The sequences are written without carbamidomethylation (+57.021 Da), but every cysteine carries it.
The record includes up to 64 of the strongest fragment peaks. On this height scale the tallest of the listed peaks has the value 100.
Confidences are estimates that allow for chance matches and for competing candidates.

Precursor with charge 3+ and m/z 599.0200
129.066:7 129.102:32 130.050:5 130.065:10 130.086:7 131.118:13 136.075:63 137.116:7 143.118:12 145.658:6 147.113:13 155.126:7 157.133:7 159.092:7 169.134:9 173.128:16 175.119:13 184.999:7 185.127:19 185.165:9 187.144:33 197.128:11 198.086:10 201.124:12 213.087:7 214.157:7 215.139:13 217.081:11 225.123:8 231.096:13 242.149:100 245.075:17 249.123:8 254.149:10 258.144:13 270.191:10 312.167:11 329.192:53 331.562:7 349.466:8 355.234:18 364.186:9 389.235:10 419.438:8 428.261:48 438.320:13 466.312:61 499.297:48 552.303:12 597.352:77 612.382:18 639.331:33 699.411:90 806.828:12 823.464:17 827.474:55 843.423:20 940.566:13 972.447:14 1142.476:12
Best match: IQIVGLTELQSLAVGPR as its M+1 isotope
Confidence in the match: strong
Mods: none
Theoretical neutral mass: 1793.0411 Da
Explained intensity: 40%
Identified fragments:
175.12	y1
214.16	a2
225.12	b2-NH3
242.15	b2
254.15	int VGP
312.17	y3-NH3
329.19	y3
355.23	b3
428.26	y4
499.30	y5
612.38	y6
699.41	y7
827.47	y8
940.57	y9

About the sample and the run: Sample: Homo sapiens. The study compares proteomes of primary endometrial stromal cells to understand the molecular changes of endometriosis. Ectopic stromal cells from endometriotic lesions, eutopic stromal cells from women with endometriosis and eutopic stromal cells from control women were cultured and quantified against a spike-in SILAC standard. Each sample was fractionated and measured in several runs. Experimental condition: material: eutopic endometrial stromal cells; clinical group: control (no endometriosis); method: SILAC spike-in standard, Q Exactive LC-MS/MS. Protein digestion was performed with trypsin. The spectra were recorded with HCD fragmentation.